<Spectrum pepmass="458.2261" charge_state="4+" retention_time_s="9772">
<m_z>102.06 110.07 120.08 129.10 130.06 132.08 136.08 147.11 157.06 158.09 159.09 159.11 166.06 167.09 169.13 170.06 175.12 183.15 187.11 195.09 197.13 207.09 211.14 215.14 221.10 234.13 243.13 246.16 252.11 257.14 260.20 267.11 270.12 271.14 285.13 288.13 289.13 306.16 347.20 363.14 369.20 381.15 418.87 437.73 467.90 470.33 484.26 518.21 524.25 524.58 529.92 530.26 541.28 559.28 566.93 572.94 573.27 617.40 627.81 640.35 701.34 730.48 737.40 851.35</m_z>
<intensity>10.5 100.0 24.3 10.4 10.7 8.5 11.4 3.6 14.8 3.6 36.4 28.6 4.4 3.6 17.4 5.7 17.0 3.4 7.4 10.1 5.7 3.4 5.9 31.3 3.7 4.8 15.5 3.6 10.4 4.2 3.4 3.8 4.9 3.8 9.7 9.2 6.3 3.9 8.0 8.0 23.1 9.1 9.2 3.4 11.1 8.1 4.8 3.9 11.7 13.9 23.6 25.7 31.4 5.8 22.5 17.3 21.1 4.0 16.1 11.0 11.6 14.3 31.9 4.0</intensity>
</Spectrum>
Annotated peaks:
H immonium 110.07
W immonium 159.09
y7 737.40
y5 541.28
a2 215.14
y13³⁺ M+1 530.26
F immonium 120.08
y13³⁺ 529.92
y7²⁺ 369.20
y14³⁺ M+1 573.27
int PV-CO 169.13
y14³⁺ 572.94
y1 175.12
y11²⁺ 627.81
b2 243.13
y12²⁺ 701.34
y12³⁺ 467.90
y6 640.35
E immonium 102.06
int HN 252.11
int GH 195.09
int FH 285.13
y11³⁺ 418.87
int HNE 381.15
y3 347.20
int HNE-H2O 363.14
y10²⁺ 559.28
int PV 197.13
y4 484.26
int FH-CO 257.14
int HNEH 518.21
y5²⁺ 271.14
int EH 267.11
int GH-CO 167.09
y1-NH3 158.09
y2 246.16
y8²⁺ 437.73
ID: IEWFHNEHPVGHTAR
Confidence: 99%
Competing matches: none close
Modified residues: none; Precursor mass error: -0.2 ppm; Intensity explained: 72%; Backbone bonds with an ion: 13 of 14; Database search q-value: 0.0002; Precursor neutral mass: 1828.875 Da

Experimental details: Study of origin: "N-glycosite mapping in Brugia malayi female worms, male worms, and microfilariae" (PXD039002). Taxon: Brugia malayi. Conditions of this sample: material: whole worms; time: adult male; treatment: PNGase F deglycosylation in 18O water; extract: total tryptic peptides (no enrichment). The proteins had been digested by trypsin. The measurements were made on Q Exactive.